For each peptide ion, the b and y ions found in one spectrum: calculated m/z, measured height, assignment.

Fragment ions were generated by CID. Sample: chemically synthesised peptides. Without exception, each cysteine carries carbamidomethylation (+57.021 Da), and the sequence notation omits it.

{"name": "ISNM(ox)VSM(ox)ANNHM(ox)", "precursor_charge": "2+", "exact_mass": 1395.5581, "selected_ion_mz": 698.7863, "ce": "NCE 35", "moz": [201.123,303.112,315.166,375.139,417.155,462.202,468.189,531.198,541.707,561.270,598.728,602.235,616.263,642.244,648.302,749.271,795.338,836.303,866.375,935.371,980.418,1082.406,1094.460,1196.449,1231.519,1283.481], "height": [1,5,2,1,8,12,1,21,5,23,47,30,8,25,6,19,8,100,8,30,7,8,4,2,2,1], "assignment": ["b2","y2","b3","y6^2","y3","b4","y8^2","y4","y9^2","b5","y10^2","y5","b11^2","y11^2","b6","y6","b7","y7","b8","y8","b9","y9","b10","y10","b11","y11"]}

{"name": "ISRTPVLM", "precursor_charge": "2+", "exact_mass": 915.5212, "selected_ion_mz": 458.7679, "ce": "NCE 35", "moz": [150.058,201.123,263.142,278.166,327.700,357.224,362.211,384.242,402.226,459.264,555.325,560.311,654.393,716.412,767.477,803.444], "height": [25,1,44,1,9,4,2,47,1,1,1,2,100,5,84,4], "assignment": ["y1","b2","y2","b5^2","b6^2","b3","y3","b7^2","y7^2","y4","b5","y5","b6","y6","b7","y7"]}

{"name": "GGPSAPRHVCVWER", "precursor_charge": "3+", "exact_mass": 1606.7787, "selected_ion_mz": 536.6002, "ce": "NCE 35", "moz": [175.119,212.103,245.624,295.158,299.135,304.162,312.167,370.172,375.174,380.696,424.708,430.230,467.225,490.241,493.237,510.246,571.288,589.309,619.814,623.326,655.333,698.849,717.341,747.375,749.340,760.385,775.886,848.408,859.453,985.467,1019.484,1118.552,1304.632,1309.658], "height": [10,2,2,3,4,3,5,13,4,2,9,11,4,14,61,16,4,10,100,5,46,22,18,15,17,16,4,2,2,2,1,1,1,1], "assignment": ["y1","b3","y3^2","y4^2","b4","y2","b7^2","b5","y5^2","b8^2","y6^2","b9^2","b6","y3","y7^2","b10^2","y8^2","y4","y9^2","b7","y10^2","y11^2","b13^2","y12^2","y5","b8","y13^2","y6","b9","y7","b10","b11","b12","y10"]}